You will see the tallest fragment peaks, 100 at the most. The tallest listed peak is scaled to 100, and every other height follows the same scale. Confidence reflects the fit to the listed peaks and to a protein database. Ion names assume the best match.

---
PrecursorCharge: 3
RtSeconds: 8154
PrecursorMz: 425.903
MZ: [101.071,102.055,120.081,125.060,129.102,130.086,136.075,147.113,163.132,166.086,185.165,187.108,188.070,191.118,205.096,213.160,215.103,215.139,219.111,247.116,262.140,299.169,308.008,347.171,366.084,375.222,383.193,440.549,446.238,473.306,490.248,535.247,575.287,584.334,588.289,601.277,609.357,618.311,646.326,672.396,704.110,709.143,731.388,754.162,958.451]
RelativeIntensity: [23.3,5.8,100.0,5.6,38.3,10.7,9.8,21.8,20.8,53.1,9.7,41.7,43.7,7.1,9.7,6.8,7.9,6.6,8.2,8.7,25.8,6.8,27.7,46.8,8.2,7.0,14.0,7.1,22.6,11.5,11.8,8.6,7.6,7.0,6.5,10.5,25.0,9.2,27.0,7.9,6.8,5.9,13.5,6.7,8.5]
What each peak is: 147.113 [y1]; 262.140 [y2]; 375.222 [y3]; 490.248 [y4]; 618.311 [y5]; 731.388 [y6]; 219.111 [b2]; 347.171 [b3]; 446.238 [b4]; 129.102 [y1-H2O]; 130.086 [y1-NH3]; 601.277 [y5-NH3]; 191.118 [a2]; 299.169 [internal-AQV]; 101.071 [imm Q]; 120.081 [imm F]
What it could be:
1. FAQVVLQDLDK 0.99
Explained intensity: 47%
Cleavages seen: 9 of 10
Observed mass: 1274.687 Da
Residues the ladder does not order: F1-A2

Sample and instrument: The sample under study is from Homo sapiens. Recorded for this sample: material: colorectal tissue, microdissected cells (FFPE); clinical group: cancer. Protease: trypsin. Fragmentation was done with HCD.